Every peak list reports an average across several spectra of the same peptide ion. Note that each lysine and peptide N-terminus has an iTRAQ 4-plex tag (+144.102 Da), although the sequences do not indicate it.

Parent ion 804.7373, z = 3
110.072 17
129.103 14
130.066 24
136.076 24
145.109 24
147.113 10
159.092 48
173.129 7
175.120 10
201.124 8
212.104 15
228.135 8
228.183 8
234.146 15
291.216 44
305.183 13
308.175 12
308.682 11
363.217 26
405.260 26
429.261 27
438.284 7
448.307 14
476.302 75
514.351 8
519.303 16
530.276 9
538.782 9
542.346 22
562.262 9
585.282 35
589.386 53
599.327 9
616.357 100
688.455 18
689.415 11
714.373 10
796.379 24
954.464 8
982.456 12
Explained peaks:
  136.08 imm(Y)
  145.11 cleaved tag
  159.09 imm(W)
  173.13 int. SL-CO
  201.12 int. SL
  212.10 int. NP
  228.14 int. LN
  291.22 y1
  308.18 b1
  308.68 y4^2+
  405.26 y2
  519.30 y3
  585.28 b3
  599.33 y4-NH3
  616.36 y4
  796.38 b5
  954.46 a6
  982.46 b6
Candidates, best first:
#1 YYNPNWWSLNNSIPNNK (0.99)
Formula: C106[13C]6H158N28[15N]2O30
Calculated monoisotopic mass: 2411.1902 Da
Backbone bonds with an ion: 8 of 16
Order taken from the database: Y2-N3, P4-N5, W7-I13

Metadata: Sampled organism(s): Plasmodium falciparum. Fragmentation was carried out by HCD.